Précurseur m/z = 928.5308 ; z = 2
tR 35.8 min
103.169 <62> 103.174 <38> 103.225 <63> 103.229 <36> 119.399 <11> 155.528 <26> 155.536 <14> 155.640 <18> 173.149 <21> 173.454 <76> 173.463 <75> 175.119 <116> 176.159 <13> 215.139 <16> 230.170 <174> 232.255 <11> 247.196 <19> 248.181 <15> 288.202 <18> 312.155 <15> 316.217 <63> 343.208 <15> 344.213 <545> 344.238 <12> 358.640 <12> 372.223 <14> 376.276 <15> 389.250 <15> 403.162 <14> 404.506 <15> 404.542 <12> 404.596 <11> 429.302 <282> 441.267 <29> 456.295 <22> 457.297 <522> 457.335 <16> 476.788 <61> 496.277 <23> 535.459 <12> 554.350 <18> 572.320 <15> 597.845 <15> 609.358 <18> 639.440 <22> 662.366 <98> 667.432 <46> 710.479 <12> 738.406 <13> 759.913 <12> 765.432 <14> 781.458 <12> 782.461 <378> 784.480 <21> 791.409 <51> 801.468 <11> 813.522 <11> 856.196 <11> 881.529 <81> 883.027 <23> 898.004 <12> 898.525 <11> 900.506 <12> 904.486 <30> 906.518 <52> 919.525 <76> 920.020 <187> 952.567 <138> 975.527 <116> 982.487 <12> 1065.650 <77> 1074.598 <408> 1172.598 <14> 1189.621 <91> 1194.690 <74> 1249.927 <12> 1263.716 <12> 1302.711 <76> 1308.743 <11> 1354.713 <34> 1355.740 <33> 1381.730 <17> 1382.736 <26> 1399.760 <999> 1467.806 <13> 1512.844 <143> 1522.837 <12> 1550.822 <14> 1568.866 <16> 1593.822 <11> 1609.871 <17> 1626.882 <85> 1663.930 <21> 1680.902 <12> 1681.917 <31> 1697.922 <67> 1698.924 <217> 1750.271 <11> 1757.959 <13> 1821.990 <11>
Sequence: (tmt)-NLPLDVAIEC(cam)LTLR
Reliability: very high, 99%
Chemical formula: C79[13C]4H143N20[15N]O24S; Share of listed intensity explained: 76%; Protein match: Tektin-2 (TEKT2, Q9UIF3); Protein's organism: Homo sapiens; Residues the ladder does not order: none
Annotated peaks:
175.119 → y1
215.139 → int LT
230.170 → intact tag
288.202 → y2
316.217 → a1
344.213 → b1
372.223 → y3-NH3
389.250 → y3
403.162 → int IEC(cam)
429.302 → a2
457.297 → b2
496.277 → int PLDVA
554.350 → b3
609.358 → int PLDVAI
639.440 → a4
662.366 → y5
667.432 → b4
765.432 → b5-NH3
782.461 → b5
791.409 → y6
881.529 → b6
904.486 → y7
919.525 → prec-H2O^2+
920.020 → prec-NH3^2+
952.567 → b7
975.527 → y8
1065.650 → b8
1074.598 → y9
1172.598 → y10-NH3
1189.621 → y10
1194.690 → b9
1302.711 → y11
1354.713 → b10
1382.736 → y12-NH3
1399.760 → y12
1467.806 → b11
1512.844 → y13
1568.866 → b12
1663.930 → b13-H2O

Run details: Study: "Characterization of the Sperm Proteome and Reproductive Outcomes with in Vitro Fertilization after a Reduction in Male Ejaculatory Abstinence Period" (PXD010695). Biological source: Homo sapiens. Sample details: material: sperm from semen; clinical group: normal. Digested with trypsin. These are HCD spectra acquired on Orbitrap Fusion.